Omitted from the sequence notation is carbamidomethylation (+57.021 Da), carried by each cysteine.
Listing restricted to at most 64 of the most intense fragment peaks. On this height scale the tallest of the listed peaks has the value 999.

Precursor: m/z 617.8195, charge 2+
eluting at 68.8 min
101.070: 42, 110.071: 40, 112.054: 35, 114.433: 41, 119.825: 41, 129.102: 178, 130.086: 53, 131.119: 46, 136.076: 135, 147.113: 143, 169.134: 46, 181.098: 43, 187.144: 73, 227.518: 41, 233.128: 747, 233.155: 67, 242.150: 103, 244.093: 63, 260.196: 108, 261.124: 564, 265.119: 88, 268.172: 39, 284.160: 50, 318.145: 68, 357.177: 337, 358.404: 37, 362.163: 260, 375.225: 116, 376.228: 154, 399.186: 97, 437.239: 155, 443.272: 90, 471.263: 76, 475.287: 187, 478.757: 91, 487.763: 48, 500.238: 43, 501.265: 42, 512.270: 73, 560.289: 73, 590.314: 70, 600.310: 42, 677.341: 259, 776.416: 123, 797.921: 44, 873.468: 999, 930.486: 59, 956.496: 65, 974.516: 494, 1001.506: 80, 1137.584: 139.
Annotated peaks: {"y(1)+ +K": 147.113, "y(4)+ +LSQ": 475.287, "y(5)+ +D": 590.314, "y(6)+ +S": 677.341, "y(7)+ +V": 776.416, "y(8)+ +P": 873.468, "y(8)++": 437.239, "y(9)+ +T": 974.516, "y(9)++": 487.763, "y(10)+ +Y": 1137.584, "b(2)+ +PY": 261.124, "y(1)-H2O+": 129.102, "y(1)-NH3+": 130.086, "y(9)-H2O++": 478.757, "y(10)-H2O++": 560.289, "a(2)+": 233.128, "internal YT": 265.119, "internal PVS": 284.160, "internal PVSD": 399.186, "internal PVSDL": 512.270, "immonium Q": 101.070, "immonium Y": 136.076}
Top candidate: PYTPVSDLSQK [0.99]
Chemical formula: C55H87N13O19
Bonds covered: 8 of 10
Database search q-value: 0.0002
Protein's organism: Saccharomyces cerevisiae
Measured neutral mass: 1233.624 Da

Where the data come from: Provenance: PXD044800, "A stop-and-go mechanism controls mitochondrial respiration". The sample was sourced from Saccharomyces cerevisiae. Protein digestion was performed with trypsin. Instrument = Orbitrap Exploris 480.